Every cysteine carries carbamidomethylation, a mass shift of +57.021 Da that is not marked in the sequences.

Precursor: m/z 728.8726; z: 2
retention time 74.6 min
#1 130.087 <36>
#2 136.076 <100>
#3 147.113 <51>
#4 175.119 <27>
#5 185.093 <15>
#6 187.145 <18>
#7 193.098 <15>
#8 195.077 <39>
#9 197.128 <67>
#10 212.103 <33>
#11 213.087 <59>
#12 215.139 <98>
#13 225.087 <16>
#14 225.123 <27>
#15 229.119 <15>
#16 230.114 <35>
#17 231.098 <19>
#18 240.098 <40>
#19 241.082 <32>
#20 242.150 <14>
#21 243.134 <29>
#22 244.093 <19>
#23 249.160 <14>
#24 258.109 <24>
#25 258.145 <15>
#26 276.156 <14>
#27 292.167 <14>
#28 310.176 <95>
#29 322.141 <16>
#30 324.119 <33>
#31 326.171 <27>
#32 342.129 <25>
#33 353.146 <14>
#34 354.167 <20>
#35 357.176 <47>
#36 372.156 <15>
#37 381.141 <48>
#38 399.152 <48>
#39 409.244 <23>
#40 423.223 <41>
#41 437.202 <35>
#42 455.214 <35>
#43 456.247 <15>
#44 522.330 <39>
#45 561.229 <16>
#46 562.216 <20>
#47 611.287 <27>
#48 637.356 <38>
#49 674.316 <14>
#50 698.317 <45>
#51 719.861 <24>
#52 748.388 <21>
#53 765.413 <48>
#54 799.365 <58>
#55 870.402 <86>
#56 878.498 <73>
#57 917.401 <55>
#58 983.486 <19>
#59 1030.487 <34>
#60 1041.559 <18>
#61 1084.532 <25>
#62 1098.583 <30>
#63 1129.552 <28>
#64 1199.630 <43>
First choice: QETGYLQDLVYK [very high]
Intensity explained: 56%
Protein: Maintenance of Photosystem II under High light 2 C-terminal domain-containing protein (KK1_047035, A0A151QPU1)
Organism: Cajanus cajan
Measured neutral mass: 1455.731 Da
Order taken from the database: Q1-E2
Fragment ions:
y1-NH3	130.087
imm. Y	136.076
y1	147.113
int ET-H2O	213.087
int DL	229.119
a2	230.114
int ET	231.098
b2-H2O	240.098
b2-NH3	241.082
int LQ	242.150
int QD	244.093
b2	258.109
y2-H2O	292.167
y2	310.176
int TGY	322.141
b3-NH3	342.129
int LQD	357.176
b4-NH3	399.152
y3	409.244
int QDLV	456.247
y4	522.330
b5-H2O	561.229
b5-NH3	562.216
y5	637.356
b6-H2O	674.316
prec-H2O(2+)	719.861
y6-NH3	748.388
y6	765.413
y7	878.498
b8-H2O	917.401
b9-H2O	1030.487
y8	1041.559
y9	1098.583
b10-H2O	1129.552
y10	1199.630

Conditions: Species of origin: Cajanus cajan. Experimental condition: material: leaf. enzyme=trypsin. Spectra were acquired on Q Exactive HF.